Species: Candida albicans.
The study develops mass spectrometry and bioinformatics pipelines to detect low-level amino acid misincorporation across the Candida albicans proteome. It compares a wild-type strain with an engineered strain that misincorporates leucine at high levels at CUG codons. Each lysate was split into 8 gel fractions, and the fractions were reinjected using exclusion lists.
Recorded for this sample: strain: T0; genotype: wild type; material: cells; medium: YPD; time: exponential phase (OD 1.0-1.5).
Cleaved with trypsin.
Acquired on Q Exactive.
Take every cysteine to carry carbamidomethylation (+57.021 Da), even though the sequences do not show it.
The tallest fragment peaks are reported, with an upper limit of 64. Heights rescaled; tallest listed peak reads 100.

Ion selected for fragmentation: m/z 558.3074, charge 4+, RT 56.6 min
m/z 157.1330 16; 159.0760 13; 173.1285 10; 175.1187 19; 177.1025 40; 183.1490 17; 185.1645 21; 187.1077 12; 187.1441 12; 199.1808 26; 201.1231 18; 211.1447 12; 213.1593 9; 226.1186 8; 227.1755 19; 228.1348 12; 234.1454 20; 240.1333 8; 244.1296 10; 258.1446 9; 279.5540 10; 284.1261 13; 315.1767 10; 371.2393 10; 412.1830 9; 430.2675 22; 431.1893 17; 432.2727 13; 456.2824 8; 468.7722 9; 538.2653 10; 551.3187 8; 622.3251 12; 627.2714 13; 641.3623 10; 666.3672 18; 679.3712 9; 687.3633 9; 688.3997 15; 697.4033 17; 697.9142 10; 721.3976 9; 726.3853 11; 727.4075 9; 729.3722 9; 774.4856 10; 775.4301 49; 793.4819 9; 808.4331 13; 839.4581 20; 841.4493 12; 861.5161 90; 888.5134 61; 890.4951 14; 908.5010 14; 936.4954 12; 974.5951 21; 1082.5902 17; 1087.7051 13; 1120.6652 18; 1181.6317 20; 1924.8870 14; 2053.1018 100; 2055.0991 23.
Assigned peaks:
1181.6317: y10
839.4581: y7
697.4033: y12^2+
1082.5902: y9
688.3997: y12-18^2+
627.2714: b6
726.3853: y6
687.3633: b13-18^2+
793.4819: y14-18^2+
Candidates:
  TNPDAQPILVVDKIDDLHVK - 0.90
PTMs: none | Chemical formula: C99H164N26O32 | Monoisotopic mass: 2229.2005 Da | Precursor mass error: -0.0 ppm | Backbone bonds with an ion: 6 of 19 | Species: Candida albicans | Neutral mass: 2229.200 Da | Order taken from the database: T1-Q6, P7-I8, L9-V10, D12-K13, D15-K20